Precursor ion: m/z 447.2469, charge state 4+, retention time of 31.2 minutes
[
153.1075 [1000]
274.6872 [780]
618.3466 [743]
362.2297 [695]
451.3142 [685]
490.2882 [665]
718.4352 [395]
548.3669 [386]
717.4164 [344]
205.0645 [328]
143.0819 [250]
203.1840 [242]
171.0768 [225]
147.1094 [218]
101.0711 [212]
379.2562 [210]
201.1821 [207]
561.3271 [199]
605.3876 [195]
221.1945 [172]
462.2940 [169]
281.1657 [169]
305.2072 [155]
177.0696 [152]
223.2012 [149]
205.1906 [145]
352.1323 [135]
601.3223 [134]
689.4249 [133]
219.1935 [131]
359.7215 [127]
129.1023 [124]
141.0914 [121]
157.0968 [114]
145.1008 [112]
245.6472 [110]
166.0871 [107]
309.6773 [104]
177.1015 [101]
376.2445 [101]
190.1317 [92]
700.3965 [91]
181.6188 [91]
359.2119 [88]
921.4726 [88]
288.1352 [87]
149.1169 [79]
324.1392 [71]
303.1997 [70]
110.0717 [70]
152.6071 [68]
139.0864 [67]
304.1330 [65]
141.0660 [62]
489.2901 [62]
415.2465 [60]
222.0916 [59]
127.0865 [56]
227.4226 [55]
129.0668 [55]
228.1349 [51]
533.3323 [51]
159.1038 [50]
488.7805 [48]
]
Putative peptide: [iTRAQ8plex]-GQAGVM[Oxidation]GFP[Oxidation]GPK[iTRAQ8plex] (0.90)
Molecular formula: C65[13C]14H128N20[15N]2O22S | Calculated monoisotopic mass: 1784.9705 Da | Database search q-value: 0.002 | Measured neutral mass: 1784.958 Da
Peaks accounted for:
101.0711: imm Q
129.1023: int. GV-CO
143.0819: int. P[Oxidation]G-CO
157.0968: int. GV
171.0768: int. P[Oxidation]G
177.0696: int. M[Oxidation]G-CO
205.0645: int. M[Oxidation]G
228.1349: int. AGV
274.6872: y2 2+
303.1997: y3 2+
304.1330: int. GVM[Oxidation]
352.1323: int. M[Oxidation]GF
359.7215: y4 2+
362.2297: b1
451.3142: y1
462.2940: a2
490.2882: b2
533.3323: a3
548.3669: y2
561.3271: b3
601.3223: b4-NH3
605.3876: y3
618.3466: b4
689.4249: a5
700.3965: b5-NH3
717.4164: b5
718.4352: y4
921.4726: b7

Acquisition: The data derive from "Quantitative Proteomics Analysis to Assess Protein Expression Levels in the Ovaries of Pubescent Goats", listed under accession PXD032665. Taxon: Capra hircus. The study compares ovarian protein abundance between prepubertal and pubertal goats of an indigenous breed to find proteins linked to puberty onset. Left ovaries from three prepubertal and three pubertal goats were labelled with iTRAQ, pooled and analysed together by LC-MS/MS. Experimental condition: strain: Anhui white goat; material: ovary; itraq mix: prepubertal and pubertal ovaries. The peptides result from digestion with trypsin. Spectra from Q Exactive HF.